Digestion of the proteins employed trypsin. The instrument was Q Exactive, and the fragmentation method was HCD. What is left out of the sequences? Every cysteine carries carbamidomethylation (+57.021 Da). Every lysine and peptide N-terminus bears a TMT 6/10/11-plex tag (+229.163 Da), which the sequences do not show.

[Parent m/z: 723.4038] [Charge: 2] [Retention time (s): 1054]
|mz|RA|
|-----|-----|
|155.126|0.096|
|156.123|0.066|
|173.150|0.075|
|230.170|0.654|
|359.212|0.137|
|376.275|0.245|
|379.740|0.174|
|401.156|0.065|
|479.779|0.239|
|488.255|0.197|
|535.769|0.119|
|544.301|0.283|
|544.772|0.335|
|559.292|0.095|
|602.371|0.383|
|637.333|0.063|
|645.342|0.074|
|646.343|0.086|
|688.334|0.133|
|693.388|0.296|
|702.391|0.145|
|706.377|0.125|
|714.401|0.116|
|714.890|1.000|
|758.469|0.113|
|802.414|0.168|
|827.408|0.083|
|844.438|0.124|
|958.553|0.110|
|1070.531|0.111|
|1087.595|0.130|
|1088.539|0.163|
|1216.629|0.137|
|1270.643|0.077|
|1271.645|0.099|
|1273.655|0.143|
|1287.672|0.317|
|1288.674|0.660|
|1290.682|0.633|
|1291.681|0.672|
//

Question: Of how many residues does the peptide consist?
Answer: The peptide has 8 residues.

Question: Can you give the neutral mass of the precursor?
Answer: 1444.793 Da, from (m/z − 1.00728) × 2.

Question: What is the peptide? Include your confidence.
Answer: EEAERPEK [confident]

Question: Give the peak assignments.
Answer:
cleaved tag	230.170
b1	359.212
y1	376.275
y4++	379.740
y6++	479.779
b2	488.255
b7++	535.769
y7++	544.301
b3	559.292
y3	602.371
b4	688.334
precursor-H2O++	714.401
precursor-NH3++	714.890
y4	758.469
b5-NH3	827.408
b5	844.438
y6	958.553
b7	1070.531
y7	1087.595

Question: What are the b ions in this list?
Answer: b1, b2, b3, b4, b5 and b7.

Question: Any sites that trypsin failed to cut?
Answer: None present.

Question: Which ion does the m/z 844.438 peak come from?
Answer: The peak at m/z 844.438 is b5: the first 5 residues (EEAER), charge 1+.

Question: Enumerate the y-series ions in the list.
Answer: y1, y3, y4, y6 and y7.